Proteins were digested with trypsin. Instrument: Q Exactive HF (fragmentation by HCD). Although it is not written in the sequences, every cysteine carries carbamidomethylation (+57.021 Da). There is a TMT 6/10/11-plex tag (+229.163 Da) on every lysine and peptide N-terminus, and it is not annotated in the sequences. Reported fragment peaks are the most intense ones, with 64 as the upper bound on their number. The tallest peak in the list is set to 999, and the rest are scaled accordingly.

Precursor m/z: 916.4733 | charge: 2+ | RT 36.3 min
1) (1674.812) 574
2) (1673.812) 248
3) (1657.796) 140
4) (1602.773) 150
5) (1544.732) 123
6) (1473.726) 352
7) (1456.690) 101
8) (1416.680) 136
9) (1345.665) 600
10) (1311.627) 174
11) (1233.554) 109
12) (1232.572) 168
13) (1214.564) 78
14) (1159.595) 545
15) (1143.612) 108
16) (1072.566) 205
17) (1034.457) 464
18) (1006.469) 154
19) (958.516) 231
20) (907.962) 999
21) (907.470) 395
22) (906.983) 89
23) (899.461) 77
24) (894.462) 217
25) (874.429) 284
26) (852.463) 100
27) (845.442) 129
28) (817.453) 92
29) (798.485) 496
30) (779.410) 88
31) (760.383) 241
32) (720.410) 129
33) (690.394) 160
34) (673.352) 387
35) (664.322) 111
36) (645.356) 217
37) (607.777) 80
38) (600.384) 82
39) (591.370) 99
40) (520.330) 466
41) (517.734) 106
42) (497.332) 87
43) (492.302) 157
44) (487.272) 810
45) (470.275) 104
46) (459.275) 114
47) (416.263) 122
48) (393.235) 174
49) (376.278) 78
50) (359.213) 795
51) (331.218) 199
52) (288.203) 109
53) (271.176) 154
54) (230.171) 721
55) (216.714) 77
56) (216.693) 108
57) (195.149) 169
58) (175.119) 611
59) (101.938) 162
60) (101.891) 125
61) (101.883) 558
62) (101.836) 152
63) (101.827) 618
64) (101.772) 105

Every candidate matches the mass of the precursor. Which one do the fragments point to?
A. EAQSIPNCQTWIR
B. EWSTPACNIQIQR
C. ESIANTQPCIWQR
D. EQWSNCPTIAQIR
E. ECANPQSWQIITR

Pick D, EQWSNCPTIAQIR. Matched b and y ions stand at 6 for A, 6 for B, 5 for C, 17 for D and 4 for E.

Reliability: 0.99
Assignments:
mz,ion
175.119,y1
230.171,tag ion
271.176,y2-NH3
288.203,y2
331.218,a1
359.213,b1
416.263,y3
459.275,a2
470.275,y4-NH3
487.272,b2
600.384,y5
645.356,a3
673.352,b3
760.383,b4
798.485,y7
874.429,b5
907.470,parent-H2O 2+
907.962,parent-NH3 2+
958.516,y8
1006.469,a6
1034.457,b6
1072.566,y9
1159.595,y10
1416.680,b10
1456.690,y12-NH3
1473.726,y12
1544.732,b11